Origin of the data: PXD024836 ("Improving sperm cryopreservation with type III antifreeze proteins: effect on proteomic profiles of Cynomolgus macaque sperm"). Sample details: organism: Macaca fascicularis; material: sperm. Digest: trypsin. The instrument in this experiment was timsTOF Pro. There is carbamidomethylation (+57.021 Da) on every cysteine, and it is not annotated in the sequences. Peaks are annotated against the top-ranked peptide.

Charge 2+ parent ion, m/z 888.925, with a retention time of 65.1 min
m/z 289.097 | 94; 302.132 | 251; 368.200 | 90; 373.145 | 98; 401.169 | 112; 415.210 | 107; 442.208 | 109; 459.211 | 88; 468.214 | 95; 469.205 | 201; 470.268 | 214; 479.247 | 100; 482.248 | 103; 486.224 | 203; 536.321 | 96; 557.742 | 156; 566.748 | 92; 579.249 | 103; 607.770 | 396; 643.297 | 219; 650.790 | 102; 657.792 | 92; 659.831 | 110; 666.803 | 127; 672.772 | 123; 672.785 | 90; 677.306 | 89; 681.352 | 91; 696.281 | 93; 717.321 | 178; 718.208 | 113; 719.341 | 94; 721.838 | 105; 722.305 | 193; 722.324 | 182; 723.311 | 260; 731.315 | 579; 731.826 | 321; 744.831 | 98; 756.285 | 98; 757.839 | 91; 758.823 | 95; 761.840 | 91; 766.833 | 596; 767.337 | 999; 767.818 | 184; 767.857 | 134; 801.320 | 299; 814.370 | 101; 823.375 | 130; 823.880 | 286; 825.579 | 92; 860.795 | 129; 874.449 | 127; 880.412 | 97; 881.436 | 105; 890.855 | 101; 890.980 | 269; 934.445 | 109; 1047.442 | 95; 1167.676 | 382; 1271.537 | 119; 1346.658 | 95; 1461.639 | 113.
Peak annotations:
801.32 → b7
731.32 → b13^2
766.83 → b14^2
823.38 → b15^2
657.79 → b12-18^2
722.31 → b13-18^2
814.37 → b15-18^2
880.41 → precursor-17^2
302.13 → TEA internal
415.21 → TEAL internal
767.34 → b14^2 13C
Likeliest peptide: RPSANCDPFSVTEALI (80%)